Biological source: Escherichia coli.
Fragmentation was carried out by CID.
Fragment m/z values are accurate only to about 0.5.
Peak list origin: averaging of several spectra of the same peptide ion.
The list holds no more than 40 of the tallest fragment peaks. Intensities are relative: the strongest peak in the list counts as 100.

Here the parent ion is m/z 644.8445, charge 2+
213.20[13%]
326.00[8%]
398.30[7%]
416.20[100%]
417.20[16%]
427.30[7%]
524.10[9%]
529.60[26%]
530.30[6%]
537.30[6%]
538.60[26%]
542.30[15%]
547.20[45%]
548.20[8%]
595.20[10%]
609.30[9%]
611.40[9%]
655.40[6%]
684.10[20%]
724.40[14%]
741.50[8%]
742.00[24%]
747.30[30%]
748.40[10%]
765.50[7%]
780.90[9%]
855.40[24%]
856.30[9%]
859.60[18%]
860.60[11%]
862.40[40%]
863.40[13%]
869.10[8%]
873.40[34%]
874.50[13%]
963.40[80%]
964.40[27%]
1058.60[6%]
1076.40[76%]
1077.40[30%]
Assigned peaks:
y4	416.20
y5	547.20
y7	747.30
y8	862.40
y9	963.40
y10	1076.40
y11++	595.20
b2	213.20
b4	427.30
b5	542.30
b6	655.40
b8	873.40
y4-H2O	398.30
y10-H2O	1058.60
b7-H2O	724.40
b8-H2O	855.40
y4 13C	417.20
y5 13C	548.20
y7 13C	748.40
b8-H2O 13C	856.30
y8 13C	863.40
b8 13C	874.50
y9 13C	964.40
y10 13C	1077.40
Proposed peptide: VLITDLSMPGDK
Chance of being right: 0.99
PTMs: none; Molecular formula: C56H97N13O19S; Theoretical neutral mass: 1287.6744 Da; Share of listed intensity explained: 76%; Protein: Transcriptional regulatory protein RcsB (rcsB, P0DMC7)